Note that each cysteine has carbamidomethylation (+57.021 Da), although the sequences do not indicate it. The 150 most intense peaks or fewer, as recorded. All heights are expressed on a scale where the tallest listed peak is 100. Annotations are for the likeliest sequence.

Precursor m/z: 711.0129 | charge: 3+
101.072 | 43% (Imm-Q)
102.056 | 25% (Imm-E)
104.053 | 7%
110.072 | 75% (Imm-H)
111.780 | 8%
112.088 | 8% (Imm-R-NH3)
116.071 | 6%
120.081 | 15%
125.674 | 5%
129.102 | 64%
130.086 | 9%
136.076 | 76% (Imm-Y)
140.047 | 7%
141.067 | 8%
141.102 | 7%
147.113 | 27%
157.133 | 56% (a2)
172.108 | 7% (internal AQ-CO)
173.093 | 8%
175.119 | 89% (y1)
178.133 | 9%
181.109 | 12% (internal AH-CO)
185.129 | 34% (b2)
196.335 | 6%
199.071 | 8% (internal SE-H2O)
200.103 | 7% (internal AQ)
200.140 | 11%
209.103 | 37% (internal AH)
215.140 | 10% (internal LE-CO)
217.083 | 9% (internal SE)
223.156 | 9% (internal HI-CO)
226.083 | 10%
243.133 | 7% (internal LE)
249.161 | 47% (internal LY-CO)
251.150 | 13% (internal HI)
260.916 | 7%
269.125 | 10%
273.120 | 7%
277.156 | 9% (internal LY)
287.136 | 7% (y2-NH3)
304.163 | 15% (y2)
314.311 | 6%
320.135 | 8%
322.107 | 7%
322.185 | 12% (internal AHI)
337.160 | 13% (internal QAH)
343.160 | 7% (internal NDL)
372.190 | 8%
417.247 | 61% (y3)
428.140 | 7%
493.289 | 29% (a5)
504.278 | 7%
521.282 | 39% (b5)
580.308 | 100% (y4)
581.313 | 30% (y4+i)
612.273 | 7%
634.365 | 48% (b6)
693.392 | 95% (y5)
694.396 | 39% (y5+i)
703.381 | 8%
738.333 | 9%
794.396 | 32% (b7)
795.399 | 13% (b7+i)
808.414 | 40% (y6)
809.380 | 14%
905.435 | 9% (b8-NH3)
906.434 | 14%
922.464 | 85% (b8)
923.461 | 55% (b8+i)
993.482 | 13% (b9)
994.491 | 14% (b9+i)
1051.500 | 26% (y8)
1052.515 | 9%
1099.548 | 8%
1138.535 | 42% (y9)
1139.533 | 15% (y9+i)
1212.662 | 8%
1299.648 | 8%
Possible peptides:
* LAQAHICQASENDLYLER (confident, 99%)
Elemental formula: C90H143N27O31S
Error: +0.2 ppm
Matched intensity: 80%
Backbone bonds with an ion: 13 of 17
Source protein: Dynein axonemal assembly factor 5 (DNAAF5, Q86Y56)
Residues: 479-496

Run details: Species of origin: Homo sapiens. Sample details: strain: HCT116; material: cultured cells; extract: cytoplasmic fraction; treatment: untreated; method: shotgun LC-MS/MS, Q Exactive. Acquired with HCD fragmentation.